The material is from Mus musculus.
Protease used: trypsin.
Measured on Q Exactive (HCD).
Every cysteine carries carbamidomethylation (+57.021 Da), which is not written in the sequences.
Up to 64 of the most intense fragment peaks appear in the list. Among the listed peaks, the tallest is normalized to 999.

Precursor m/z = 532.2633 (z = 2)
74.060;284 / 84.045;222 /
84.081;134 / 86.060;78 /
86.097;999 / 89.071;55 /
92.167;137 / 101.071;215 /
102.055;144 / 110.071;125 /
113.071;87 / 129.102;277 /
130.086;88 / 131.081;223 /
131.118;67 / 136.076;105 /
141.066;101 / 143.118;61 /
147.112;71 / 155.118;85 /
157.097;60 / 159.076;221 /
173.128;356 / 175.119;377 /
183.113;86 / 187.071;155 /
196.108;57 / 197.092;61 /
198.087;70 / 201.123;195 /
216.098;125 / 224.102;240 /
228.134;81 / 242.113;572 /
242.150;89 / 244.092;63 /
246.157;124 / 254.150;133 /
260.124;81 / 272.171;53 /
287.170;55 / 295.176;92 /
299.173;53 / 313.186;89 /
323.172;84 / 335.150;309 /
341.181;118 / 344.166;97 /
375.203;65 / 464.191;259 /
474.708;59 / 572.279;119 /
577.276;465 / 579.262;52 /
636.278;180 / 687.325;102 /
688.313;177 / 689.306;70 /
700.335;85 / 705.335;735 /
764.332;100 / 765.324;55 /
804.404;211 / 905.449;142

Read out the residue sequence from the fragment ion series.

Charge 2+ and m/z 532.2633 put the neutral mass of the precursor at 1062.512 Da.

y ladder as read from the C-terminus, with water plus a proton (19.018) as the base:
y1 175.119: +156.101 = R
y2 335.150: +160.031 = C(+57.02)
y3 464.191: +129.041 = E
y4 577.276: +113.085 = L/I
y5 705.335: +128.059 = Q
y6 804.404: +99.069 = V
y7 905.449: +101.045 = T
End of the y ladder to MH+: 158.07 = a mass that would fit A + S, or G + T

Beginning at a proton (1.007), read the b ions from the N-terminus:
b2 159.076: +158.069 = a mass that would fit A + S, or G + T
b3 260.124: +101.048 = T

These singly charged ions give only part of the sequence: [gap 158.069]TVQLECR. I and L are not distinguished.

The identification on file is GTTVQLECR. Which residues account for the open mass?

- GT: calculated 158.069, observed 158.069
The whole peptide comes to 1062.513 Da, against 1062.512 measured.

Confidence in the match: 99%
Interpreted peaks: 74.060 [Imm-T], 84.045 [Imm-E-H2O], 86.097 [Imm-L/I], 101.071 [Imm-Q], 102.055 [Imm-E], 131.081 [a2], 141.066 [b2-H2O], 159.076 [b2], 173.128 [int TV-CO], 175.119 [y1], 183.113 [int TV-H2O], 201.123 [int TV], 228.134 [int VQ], 242.113 [b3-H2O], 242.150 [int QL], 260.124 [b3], 335.150 [y2], 341.181 [b4-H2O], 344.166 [y5-H2O(2+)], 464.191 [y3], 577.276 [y4], 687.325 [y5-H2O], 688.313 [y5-NH3], 705.335 [y5], 804.404 [y6], 905.449 [y7]